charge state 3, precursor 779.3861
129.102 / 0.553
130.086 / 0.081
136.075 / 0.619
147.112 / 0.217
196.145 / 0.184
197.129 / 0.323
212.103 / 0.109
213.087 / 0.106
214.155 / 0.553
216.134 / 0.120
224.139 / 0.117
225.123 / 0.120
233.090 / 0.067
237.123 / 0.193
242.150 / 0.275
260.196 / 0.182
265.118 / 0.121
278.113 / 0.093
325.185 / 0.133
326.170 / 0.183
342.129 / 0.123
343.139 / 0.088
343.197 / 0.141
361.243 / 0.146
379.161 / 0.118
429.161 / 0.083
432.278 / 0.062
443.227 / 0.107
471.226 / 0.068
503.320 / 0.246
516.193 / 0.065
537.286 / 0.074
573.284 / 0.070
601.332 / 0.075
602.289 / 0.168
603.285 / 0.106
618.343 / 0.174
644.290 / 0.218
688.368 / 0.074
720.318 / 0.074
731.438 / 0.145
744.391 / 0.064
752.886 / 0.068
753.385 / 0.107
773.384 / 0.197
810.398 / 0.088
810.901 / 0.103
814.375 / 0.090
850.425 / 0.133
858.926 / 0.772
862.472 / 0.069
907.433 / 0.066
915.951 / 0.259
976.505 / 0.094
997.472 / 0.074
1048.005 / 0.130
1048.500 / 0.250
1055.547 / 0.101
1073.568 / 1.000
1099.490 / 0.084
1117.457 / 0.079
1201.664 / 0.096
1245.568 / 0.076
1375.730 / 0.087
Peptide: QLTYNPDESSKPNMIDAATLK, confident
Modified residues: none
Chemical formula: C100H162N26O36S
Mass error: -0.0 ppm
Share of listed intensity explained: 89%
Backbone bonds with an ion: 18 of 20
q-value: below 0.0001
Protein match: Fibrinogen gamma chain (FGG, P02679)
Protein positions: 91-111
Species: Homo sapiens
Measured neutral mass: 2335.136 Da
Termini: one end was not made by the enzyme
Fragment annotation:
ion	m/z
y1-H2O	129.102
y1-NH3	130.086
imm. Y	136.075
y1	147.112
int. NP	212.103
int. PD	213.087
a2	214.155
int. SK	216.134
b2-H2O	224.139
b2-NH3	225.123
int. TY-CO	237.123
b2	242.150
y2	260.196
int. TY	265.118
int. YN	278.113
b3-H2O	325.185
b3-NH3	326.170
int. PDE	342.129
b3	343.197
y3	361.243
int. TYN	379.161
int. PDES	429.161
y4	432.278
y5	503.320
int. PDESS	516.193
y10++	537.286
y11++	601.332
b5-H2O	602.289
b5-NH3	603.285
y6	618.343
int. PDESSK	644.290
y13++	688.368
y7	731.438
y14++	752.886
y14++ isotope	753.385
precursor-H2O+++	773.384
y15++	810.398
y15++ isotope	810.901
b7-H2O	814.375
y16-NH3++	850.425
y16++	858.926
y8	862.472
y17-NH3++	907.433
y17++	915.951
y9	976.505
y18++	997.472
y19++	1048.005
y19++ isotope	1048.500
y10-H2O	1055.547
y10	1073.568
y11	1201.664
b11-H2O	1245.568
y13	1375.730

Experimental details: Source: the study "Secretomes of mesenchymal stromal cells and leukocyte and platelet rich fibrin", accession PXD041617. The origin of the sample is Homo sapiens. Sample conditions: material: L-PRF conditioned medium; extract: conditioned medium, 3 kDa ultrafiltration. Protein digestion was performed with trypsin. Instrument: LTQ Orbitrap Elite; fragmentation: HCD.